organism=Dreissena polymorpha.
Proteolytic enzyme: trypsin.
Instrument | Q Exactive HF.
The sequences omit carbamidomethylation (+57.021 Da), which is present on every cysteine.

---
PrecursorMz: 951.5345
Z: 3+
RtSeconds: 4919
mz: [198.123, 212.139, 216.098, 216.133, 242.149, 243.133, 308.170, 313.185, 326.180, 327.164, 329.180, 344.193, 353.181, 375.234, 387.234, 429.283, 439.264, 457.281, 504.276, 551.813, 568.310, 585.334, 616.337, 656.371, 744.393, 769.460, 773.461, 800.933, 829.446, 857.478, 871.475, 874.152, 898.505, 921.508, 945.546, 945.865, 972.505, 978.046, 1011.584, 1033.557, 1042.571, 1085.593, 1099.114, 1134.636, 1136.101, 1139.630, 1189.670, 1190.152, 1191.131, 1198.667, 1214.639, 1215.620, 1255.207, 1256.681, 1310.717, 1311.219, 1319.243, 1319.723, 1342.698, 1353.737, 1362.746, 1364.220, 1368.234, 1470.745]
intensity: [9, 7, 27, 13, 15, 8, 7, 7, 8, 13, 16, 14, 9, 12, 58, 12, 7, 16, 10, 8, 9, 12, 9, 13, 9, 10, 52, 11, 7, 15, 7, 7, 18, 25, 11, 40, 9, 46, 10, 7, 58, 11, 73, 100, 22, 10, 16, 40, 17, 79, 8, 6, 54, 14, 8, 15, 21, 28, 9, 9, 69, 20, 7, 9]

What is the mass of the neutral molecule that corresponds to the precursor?
Mass (neutral) 2851.582 Da, computed as (m/z − 1.00728) × 3.

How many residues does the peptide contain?
The peptide has 24 residues.

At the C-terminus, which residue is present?
The residue is arginine (R).

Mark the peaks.
375.234	y_3
504.276	y_4
773.461	y_6
387.234	y_6^2
551.813	y_9^2
616.337	y_10^2
744.393	y_12^2
800.933	y_13^2
857.478	y_14^2
921.508	y_15^2
978.046	y_16^2
1042.571	y_17^2
1099.114	y_18^2
1134.636	y_19^2
1198.667	y_20^2
1255.207	y_21^2
1319.243	y_22^2
1362.746	y_23^2
216.133	b_2
344.193	b_3
457.281	b_4
585.334	b_5
656.371	b_6
769.460	b_7
898.505	b_8
1011.584	b_9
1139.630	b_10
871.475	y_7-NH3
972.505	y_8-NH3
1085.593	y_9-NH3
1214.639	y_10-NH3
1342.698	y_11-NH3
1470.745	y_12-NH3
1033.557	y_17-H2O^2
1189.670	y_20-H2O^2
1190.152	y_20-NH3^2
1310.717	y_22-NH3^2
1353.737	y_23-H2O^2
198.123	b_2-H2O
326.180	b_3-H2O
327.164	b_3-NH3
439.264	b_4-H2O
568.310	b_5-NH3
429.283	a_4
945.865	parent-NH3^3
216.098	internal SQ
242.149	internal QL
243.133	internal LE
313.185	internal LQA
329.180	internal SQL
1311.219	y_22-NH3^2 isotope

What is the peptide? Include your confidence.
KSQLQALEIQLLQQELTDLREVTR (0.99)

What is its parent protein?
Uncharacterized protein (DPMN_104996, A0A9D4K1J1), residues 7 to 30.